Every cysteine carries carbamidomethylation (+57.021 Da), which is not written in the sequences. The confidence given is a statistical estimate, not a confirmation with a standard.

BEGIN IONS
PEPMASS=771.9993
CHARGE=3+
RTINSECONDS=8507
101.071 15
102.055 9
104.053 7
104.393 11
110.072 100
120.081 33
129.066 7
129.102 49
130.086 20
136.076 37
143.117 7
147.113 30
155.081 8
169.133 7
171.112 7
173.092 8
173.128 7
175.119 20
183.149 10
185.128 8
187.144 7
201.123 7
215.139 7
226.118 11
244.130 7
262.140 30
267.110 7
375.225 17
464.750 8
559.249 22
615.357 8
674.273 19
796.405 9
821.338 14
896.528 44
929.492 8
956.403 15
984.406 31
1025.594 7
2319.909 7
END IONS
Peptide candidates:
* TREGN(deam)DFYHEMEESNVLDK (0.85)
Mods: deamidation on N5 | Chemical formula: C97H144N26O38S | Precursor error: -4.1 ppm | Intensity explained: 63% | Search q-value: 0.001 | Protein: ATP synthase subunit beta (atpD, Q7WEM9) | Protein positions: 189-207 | Observed mass: 2312.976 Da
Fragment assignments: y1 147.11; y2 262.14; y3 375.23; b5 559.25; b6 674.27; b7 821.34; b8 984.41; y1-H2O 129.10; y1-NH3 130.09; y2-H2O 244.13; internal HE 267.11; imm. E 102.06; imm. M 104.05; imm. H 110.07; imm. F 120.08; imm. Y 136.08

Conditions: Taxonomy: Bordetella bronchiseptica. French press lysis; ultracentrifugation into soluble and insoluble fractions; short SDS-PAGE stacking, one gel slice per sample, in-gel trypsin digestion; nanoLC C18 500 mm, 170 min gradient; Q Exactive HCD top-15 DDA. The sample: material: cells; medium: Stainer-Scholte medium. Proteolytic enzyme: trypsin. Note that the instrument was Q Exactive.